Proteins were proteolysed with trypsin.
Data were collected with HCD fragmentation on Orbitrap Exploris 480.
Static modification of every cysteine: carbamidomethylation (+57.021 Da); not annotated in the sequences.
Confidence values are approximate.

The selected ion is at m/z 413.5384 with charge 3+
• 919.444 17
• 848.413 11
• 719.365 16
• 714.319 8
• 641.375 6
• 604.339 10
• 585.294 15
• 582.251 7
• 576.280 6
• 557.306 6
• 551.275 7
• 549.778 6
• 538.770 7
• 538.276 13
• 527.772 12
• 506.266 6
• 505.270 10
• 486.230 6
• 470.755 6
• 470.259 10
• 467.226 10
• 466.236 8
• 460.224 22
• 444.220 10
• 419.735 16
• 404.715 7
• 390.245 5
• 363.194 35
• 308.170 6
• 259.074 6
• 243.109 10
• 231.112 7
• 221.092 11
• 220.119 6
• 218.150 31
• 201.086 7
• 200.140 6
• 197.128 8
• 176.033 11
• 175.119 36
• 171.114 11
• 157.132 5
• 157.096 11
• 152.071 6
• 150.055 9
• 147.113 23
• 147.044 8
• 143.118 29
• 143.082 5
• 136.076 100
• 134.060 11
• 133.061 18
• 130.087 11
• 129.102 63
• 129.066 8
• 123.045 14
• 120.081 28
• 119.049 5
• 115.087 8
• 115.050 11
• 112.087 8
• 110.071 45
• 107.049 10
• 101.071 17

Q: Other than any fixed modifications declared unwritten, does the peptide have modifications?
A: No, none to report.

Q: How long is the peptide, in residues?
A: Length: 11 residues.

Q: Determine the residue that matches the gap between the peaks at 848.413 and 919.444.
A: The gap equals 71.031 and corresponds to alanine (A), which has a residue mass of 71.037.

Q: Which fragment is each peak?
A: 175.12 y1 +R; 390.25 y3 +KS; 505.27 y4 +D; 604.34 y5 +V; 719.37 y6 +D; 848.41 y7 +E; 919.44 y8 +A; 460.22 y8 2+; 538.28 y10 2+ +GV; 221.09 b2 +YG; 112.09 R-NH3 immonium; 136.08 Y immonium

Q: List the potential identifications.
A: YGVAEDVDKSR
Posterior probability: 99%

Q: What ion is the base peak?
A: At m/z 136.076 the ion is Y immonium, which denotes the immonium ion of tyrosine.

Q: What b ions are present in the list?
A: b2.